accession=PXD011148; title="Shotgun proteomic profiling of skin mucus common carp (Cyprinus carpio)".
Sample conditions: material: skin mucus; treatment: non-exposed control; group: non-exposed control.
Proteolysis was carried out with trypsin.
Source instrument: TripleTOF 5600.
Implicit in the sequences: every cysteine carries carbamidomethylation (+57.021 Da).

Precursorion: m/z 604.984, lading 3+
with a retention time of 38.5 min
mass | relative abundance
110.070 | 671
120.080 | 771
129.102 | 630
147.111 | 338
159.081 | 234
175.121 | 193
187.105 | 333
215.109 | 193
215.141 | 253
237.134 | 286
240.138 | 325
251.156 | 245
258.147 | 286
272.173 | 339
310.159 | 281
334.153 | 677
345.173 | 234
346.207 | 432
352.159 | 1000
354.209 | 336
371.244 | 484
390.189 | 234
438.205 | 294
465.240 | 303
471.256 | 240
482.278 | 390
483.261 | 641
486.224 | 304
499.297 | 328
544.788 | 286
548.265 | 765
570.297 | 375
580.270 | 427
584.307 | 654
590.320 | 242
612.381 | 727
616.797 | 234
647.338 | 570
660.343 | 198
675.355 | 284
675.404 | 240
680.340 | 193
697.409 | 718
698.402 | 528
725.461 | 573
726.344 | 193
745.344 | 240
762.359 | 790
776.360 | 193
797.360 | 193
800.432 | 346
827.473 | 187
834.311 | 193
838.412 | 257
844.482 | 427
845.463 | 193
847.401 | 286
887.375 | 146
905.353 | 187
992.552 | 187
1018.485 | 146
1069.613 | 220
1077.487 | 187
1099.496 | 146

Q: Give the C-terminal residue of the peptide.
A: Lysine, symbol K.

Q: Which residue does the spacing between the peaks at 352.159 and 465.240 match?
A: Gap 113.081: leucine or isoleucine (L/I), residue mass 113.084.

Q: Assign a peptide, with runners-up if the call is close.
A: DVHLDKNFFLTHAQK
Assignment confidence: 0.99

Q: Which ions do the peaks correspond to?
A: 110.070 is H immonium | 120.080 is F immonium | 129.102 is y1-H2O | 147.111 is y1 | 187.105 is a2 | 258.147 is y2-NH3 | 334.153 is b3-H2O | 346.207 is y3 | 352.159 is b3 | 438.205 is THAQ internal | 465.240 is b4 | 471.256 is LDKN internal | 483.261 is y4 | 544.788 is y9-NH3^2+ | 580.270 is b5 | 584.307 is y5 | 697.409 is y6 | 844.482 is y7 | 1099.496 is b9-NH3

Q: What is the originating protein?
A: Calpain-1 catalytic subunit (LOC109106269, A0A9R0ANM1), residues 449 to 463 (shared; other genes: 29).

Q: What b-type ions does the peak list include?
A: b3, b4 and b5.